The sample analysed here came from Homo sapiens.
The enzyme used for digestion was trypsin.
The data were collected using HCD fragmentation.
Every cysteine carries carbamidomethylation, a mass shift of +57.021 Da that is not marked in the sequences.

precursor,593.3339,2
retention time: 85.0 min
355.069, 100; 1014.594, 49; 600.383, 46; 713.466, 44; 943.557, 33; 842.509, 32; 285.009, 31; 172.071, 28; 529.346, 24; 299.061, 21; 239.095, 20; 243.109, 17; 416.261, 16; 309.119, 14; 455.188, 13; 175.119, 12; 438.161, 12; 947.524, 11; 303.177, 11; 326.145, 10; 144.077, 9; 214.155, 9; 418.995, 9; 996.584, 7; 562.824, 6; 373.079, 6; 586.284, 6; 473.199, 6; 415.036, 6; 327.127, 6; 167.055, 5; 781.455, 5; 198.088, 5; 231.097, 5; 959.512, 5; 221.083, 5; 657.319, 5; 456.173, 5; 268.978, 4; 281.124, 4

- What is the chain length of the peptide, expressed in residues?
  10 residues in total.

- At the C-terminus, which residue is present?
  Arginine, R.

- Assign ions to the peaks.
  144.08 a1, 172.07 b1, 175.12 y1, 231.10 int(TE), 243.11 b2, 303.18 y2, 326.15 b3-H2O, 327.13 b3-NH3, 416.26 y3, 455.19 b4-H2O, 456.17 b4-NH3, 473.20 b4, 529.35 y4, 586.28 b5, 600.38 y5, 657.32 b6, 713.47 y6, 842.51 y7, 943.56 y8, 996.58 y9-H2O, 1014.59 y9

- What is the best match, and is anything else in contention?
  1) [Carbamyl]-QATELALLQR [very high, 99%]

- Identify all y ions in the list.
  y1, y2, y3, y4, y5, y6, y7, y8 and y9.